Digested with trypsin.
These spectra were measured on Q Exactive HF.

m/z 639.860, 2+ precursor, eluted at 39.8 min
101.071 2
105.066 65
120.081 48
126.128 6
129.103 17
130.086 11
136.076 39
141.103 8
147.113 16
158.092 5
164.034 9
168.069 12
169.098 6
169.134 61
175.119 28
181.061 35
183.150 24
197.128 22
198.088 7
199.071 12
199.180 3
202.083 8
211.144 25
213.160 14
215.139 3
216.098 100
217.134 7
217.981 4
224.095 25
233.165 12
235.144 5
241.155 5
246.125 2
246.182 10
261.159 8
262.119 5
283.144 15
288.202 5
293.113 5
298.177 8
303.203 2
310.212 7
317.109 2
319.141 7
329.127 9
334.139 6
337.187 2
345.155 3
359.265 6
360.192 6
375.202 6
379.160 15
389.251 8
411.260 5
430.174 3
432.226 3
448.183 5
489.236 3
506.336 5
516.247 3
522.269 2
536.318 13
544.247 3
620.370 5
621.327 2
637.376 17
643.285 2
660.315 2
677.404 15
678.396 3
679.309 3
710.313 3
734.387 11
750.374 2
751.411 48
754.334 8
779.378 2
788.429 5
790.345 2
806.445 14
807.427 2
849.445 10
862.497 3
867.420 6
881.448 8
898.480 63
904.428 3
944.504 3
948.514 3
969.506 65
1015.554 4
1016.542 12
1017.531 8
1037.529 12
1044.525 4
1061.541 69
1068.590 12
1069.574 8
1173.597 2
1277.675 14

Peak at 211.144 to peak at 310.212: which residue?
Gap: 99.068 | Match: valine (V) | Residue mass: 99.068

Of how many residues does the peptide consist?
Length: 11 residues.

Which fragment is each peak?
- 147.113: y1
- 246.182: y2
- 359.265: y3
- 506.336: y4
- 620.370: y5
- 677.404: y6
- 806.445: y7
- 969.506: y8
- 1068.590: y9
- 211.144: b2
- 310.212: b3
- 129.103: y1-H2O
- 130.086: y1-NH3
- 788.429: y7-H2O
- 183.150: a2
- 319.141: int. GNF
- 360.192: int. PVY
- 375.202: int. NFI
- 432.226: int. GNFI
- 448.183: int. EGNF
- 489.236: int. PVYE
- 120.081: Imm-F
- 136.076: Imm-Y

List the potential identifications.
LPVYEGNFIVK (confident, 99%)